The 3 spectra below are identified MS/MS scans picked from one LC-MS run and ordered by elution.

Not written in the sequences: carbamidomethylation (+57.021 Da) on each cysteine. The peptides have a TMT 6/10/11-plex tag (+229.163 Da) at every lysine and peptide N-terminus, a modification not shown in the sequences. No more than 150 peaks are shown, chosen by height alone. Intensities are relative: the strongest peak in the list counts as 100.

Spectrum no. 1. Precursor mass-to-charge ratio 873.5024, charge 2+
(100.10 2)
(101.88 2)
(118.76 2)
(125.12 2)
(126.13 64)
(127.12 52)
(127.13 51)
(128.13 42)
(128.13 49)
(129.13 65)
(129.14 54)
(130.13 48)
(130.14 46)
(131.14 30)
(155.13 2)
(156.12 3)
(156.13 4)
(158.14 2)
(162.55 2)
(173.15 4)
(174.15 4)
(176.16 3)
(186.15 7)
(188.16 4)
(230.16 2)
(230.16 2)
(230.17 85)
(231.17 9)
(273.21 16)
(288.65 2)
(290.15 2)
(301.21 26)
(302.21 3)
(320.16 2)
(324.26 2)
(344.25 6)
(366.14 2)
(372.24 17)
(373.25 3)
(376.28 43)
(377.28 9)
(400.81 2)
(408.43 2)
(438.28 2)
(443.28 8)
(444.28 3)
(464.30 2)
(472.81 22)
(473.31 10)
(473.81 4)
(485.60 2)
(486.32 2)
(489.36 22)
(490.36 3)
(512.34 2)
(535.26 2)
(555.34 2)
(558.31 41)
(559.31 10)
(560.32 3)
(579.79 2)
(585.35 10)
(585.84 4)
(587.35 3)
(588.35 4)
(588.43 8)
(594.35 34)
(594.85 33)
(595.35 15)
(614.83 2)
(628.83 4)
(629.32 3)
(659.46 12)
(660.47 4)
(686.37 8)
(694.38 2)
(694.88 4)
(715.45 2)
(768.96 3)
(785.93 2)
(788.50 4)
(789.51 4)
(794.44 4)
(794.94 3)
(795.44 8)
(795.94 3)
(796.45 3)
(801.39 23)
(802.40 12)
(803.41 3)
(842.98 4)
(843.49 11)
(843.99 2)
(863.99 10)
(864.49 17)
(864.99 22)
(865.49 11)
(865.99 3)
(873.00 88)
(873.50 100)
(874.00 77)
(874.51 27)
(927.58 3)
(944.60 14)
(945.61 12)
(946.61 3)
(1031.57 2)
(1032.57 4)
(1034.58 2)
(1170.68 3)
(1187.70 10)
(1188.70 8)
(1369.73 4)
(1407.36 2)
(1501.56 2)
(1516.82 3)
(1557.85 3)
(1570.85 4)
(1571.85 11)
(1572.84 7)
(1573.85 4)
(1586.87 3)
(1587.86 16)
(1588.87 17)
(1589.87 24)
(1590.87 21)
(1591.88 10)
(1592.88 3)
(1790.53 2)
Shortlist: {"AAADQDREAVLK at M+1": 0.99}
Protein match: Atypical kinase COQ8A, mitochondrial (Coq8a, Q60936)
Residues: 525-536
Assignments:
873.50	parent++ M+1
873.00	parent++
230.17	intact tag
874.00	parent++ M+2
129.13	tag reporter
126.13	tag reporter
129.14	tag reporter
127.12	tag reporter
127.13	tag reporter
128.13	tag reporter
130.13	tag reporter
130.14	tag reporter
376.28	y1
128.13	tag reporter
558.31	b4
594.35	y8++
594.85	y8++ M+1
131.14	tag reporter
874.51	parent++ M+3
301.21	b1
801.39	b6
864.99	parent-NH3++ M+1
489.36	y2
472.81	y6++
864.49	parent-NH3++
372.24	b2
273.21	a1
595.35	y8++ M+2
944.60	y6
945.61	y6 M+1
802.40	b6 M+1
659.46	y4
865.49	parent-NH3++ M+2
473.31	y6++ M+1
585.35	y8-H2O++
863.99	parent-H2O++
559.31	b4 M+1
1187.70	y8
231.17	intact tag M+1
377.28	y1 M+1
686.37	b5
588.43	y3
1188.70	y8 M+1
443.28	b3
344.25	a2
660.47	y4 M+1
788.50	y5
473.81	y6++ M+2
789.51	y5 M+1
1369.73	b11
628.83	b10++
865.99	parent-NH3++ M+3
927.58	y6-NH3
444.28	b3 M+1
1170.68	y8-NH3
946.61	y6 M+2
560.32	b4 M+2
629.32	b10++ M+1
490.36	y2 M+1
373.25	b2 M+1
302.21	b1 M+1
464.30	y6-NH3++
535.26	b8-NH3++

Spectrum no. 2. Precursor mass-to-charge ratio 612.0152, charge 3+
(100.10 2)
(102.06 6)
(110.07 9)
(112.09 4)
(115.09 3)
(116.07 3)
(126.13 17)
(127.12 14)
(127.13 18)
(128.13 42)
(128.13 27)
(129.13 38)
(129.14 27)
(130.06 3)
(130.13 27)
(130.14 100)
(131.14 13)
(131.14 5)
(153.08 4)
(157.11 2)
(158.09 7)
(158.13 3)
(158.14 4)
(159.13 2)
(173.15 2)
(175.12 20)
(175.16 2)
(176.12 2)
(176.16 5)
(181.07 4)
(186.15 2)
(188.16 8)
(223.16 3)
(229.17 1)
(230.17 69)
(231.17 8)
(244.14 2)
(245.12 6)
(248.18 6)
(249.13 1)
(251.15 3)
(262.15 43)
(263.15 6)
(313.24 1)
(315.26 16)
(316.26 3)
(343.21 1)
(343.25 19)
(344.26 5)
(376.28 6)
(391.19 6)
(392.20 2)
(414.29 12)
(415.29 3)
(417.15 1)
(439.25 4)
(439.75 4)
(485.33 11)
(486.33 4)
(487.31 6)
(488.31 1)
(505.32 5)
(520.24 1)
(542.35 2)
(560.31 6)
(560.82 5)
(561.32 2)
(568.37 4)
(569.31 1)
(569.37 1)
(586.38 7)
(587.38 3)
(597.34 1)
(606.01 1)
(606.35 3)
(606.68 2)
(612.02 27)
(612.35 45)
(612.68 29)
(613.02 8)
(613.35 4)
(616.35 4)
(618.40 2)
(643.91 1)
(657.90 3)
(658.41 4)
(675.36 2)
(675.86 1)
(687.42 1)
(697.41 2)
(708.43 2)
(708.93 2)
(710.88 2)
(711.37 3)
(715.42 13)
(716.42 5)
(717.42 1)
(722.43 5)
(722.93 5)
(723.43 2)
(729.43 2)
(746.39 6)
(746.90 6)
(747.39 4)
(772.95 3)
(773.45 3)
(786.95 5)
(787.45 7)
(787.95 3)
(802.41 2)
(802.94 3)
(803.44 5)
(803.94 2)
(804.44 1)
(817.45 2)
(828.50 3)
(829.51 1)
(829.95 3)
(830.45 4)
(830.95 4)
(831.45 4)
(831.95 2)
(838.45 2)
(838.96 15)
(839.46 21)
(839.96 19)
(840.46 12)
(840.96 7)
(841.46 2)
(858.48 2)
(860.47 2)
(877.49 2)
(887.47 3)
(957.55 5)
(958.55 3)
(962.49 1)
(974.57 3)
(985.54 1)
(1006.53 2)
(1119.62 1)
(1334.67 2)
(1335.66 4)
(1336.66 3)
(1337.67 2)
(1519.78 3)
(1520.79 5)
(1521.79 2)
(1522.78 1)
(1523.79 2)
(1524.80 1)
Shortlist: {"IAATELEKEESR": 0.99}
Protein match: Troponin I, fast skeletal muscle (Tnni2, P13412)
Residues: 25-36
Assignments:
130.14	tag reporter
230.17	intact tag
612.35	parent+++ M+1
262.15	y2
128.13	tag reporter
129.13	tag reporter
612.68	parent+++ M+2
130.13	tag reporter
129.14	tag reporter
128.13	tag reporter
612.02	parent+++
175.12	y1
343.25	b1
127.13	tag reporter
126.13	tag reporter
315.26	a1
127.12	tag reporter
131.14	tag reporter
715.42	b5
414.29	b2
485.33	b3
231.17	intact tag M+1
613.02	parent+++ M+3
586.38	b4
787.45	b10++ M+1
158.09	y1-NH3
263.15	y2 M+1
560.31	y7++
391.19	y3
746.90	y11++ M+1
102.06	imm. E
746.39	y11++
487.31	int EK
245.12	y2-NH3
716.42	b5 M+1
560.82	y7++ M+1
131.14	tag reporter
722.93	b9++ M+1
786.95	b10++
722.43	b9++
957.55	b7
344.26	b1 M+1
747.39	y11++ M+2
439.25	y5++
658.41	b8++ M+1
616.35	int EKE
112.09	imm. R-NH3
439.75	y5++ M+1
568.37	b4-H2O
486.33	b3 M+1
787.95	b10++ M+2
828.50	b6
958.55	b7 M+1
316.26	a1 M+1
657.90	b8++
587.38	b4 M+1
415.29	b2 M+1
606.35	parent-H2O+++ M+1
711.37	y10++ M+1
606.68	parent-H2O+++ M+2
729.43	int ELEK
176.12	y1 M+1
675.36	y9++
244.14	y2-H2O
710.88	y10++
561.32	y7++ M+2
723.43	b9++ M+2
697.41	b5-H2O
157.11	y1-H2O
860.47	y5-NH3
392.20	y3 M+1
877.49	y5
1006.53	y6
717.42	b5 M+2
829.51	b6 M+1
687.42	a5
569.37	b4-H2O M+1
1119.62	y7
675.86	y9++ M+1
606.01	parent-H2O+++
488.31	int EK M+1
520.24	y4

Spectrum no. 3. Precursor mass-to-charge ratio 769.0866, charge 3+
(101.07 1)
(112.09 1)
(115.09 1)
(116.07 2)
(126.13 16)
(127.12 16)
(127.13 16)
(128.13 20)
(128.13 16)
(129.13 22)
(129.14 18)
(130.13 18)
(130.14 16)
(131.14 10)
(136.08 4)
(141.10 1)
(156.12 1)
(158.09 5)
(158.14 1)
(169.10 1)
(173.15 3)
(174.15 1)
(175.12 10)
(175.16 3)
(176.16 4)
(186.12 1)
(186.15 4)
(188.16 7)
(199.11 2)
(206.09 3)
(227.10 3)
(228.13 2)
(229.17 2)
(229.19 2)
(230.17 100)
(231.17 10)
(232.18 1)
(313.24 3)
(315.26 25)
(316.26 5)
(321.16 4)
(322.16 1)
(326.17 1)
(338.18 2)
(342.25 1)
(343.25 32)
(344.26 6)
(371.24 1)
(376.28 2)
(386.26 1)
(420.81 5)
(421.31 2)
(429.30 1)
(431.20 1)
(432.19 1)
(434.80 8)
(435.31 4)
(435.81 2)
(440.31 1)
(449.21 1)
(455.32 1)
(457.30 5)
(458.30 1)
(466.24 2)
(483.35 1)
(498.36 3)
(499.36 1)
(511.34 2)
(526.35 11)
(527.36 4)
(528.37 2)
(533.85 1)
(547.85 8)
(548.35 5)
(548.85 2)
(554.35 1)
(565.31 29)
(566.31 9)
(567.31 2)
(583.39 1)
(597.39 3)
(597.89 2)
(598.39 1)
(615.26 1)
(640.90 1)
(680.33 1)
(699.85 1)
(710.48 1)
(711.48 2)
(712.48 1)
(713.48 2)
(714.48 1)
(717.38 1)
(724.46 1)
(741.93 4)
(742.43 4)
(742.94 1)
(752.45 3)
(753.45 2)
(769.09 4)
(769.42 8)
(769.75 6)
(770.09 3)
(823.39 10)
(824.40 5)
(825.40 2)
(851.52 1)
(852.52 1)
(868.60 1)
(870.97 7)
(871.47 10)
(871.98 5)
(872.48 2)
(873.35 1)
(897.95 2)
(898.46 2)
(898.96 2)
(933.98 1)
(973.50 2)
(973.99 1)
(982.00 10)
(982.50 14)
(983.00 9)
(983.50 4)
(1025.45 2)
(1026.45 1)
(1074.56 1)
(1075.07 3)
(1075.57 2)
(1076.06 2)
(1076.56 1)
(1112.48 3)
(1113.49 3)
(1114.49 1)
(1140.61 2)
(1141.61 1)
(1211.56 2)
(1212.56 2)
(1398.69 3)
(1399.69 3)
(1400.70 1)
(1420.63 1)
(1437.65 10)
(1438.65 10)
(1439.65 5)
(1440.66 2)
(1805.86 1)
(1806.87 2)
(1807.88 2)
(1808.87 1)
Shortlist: {"LPAKPEVSSDE[Methyl]DVQYR": 0.90}
Protein match: Trifunctional enzyme subunit alpha, mitochondrial (Hadha, Q8BMS1)
Residues: 661-676
Assignments:
230.17	intact tag
343.25	b1
565.31	y4
315.26	a1
129.13	tag reporter
128.13	tag reporter
129.14	tag reporter
130.13	tag reporter
128.13	tag reporter
130.14	tag reporter
127.13	tag reporter
127.12	tag reporter
126.13	tag reporter
982.50	y15++ M+1
526.35	int PAK
823.39	y6
175.12	y1
1438.65	y12 M+1
231.17	intact tag M+1
1437.65	y12
982.00	y15++
871.47	b12++ M+1
131.14	tag reporter
983.00	y15++ M+2
566.31	y4 M+1
769.42	parent+++ M+1
434.80	b4++
547.85	b6++
870.97	b12++
769.75	parent+++ M+2
344.26	b1 M+1
871.98	b12++ M+2
824.40	y6 M+1
158.09	y1-NH3
548.35	b6++ M+1
1439.65	y12 M+2
316.26	a1 M+1
527.36	int PAK M+1
435.31	b4++ M+1
321.16	y2-NH3
136.08	imm. Y
741.93	b10++
742.43	b10++ M+1
983.50	y15++ M+3
769.09	parent+++
770.09	parent+++ M+3
1112.48	y9
597.39	b7++
227.10	int PE
752.45	int PAKPE
1113.49	y9 M+1
1211.56	y10
872.48	b12++ M+3
338.18	y2
511.34	b3
1212.56	y10 M+1
199.11	int PE-CO
466.24	y3
898.46	y13++ M+1
897.95	y13++
567.31	y4 M+2
753.45	int PAKPE M+1
1440.66	y12 M+3
435.81	b4++ M+2
548.85	b6++ M+2
898.96	y13++ M+2
825.40	y6 M+2
228.13	int VQ
1025.45	y8
597.89	b7++ M+1
742.94	b10++ M+2
1114.49	y9 M+2
169.10	int PA
429.30	int AK
1026.45	y8 M+1
141.10	int PA-CO
640.90	b8++
852.52	int PAKPEV M+1
322.16	y2-NH3 M+1
851.52	int PAKPEV
112.09	imm. R-NH3
615.26	int PEVSSD
868.60	b4
680.33	y5
483.35	a3
598.39	b7++ M+2
449.21	y3-NH3
326.17	int PEV
101.07	imm. Q
1420.63	y12-NH3
232.18	intact tag M+2
440.31	b2
455.32	int KP

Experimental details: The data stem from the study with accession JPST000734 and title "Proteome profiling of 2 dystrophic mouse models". The biological material was derived from Mus musculus. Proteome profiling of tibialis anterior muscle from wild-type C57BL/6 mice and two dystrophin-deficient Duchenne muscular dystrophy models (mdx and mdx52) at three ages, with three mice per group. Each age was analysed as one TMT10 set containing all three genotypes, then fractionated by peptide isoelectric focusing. Sample conditions: strain: C57BL/6 background; material: tibialis anterior muscle; health: mixed: healthy and Duchenne muscular dystrophy models; multiplexed genotypes: wild type, mdx, mdx52 (3 mice each); fraction: IEF fraction 52. The sample was digested using trypsin. Note that the data were acquired on Q Exactive with HCD fragmentation.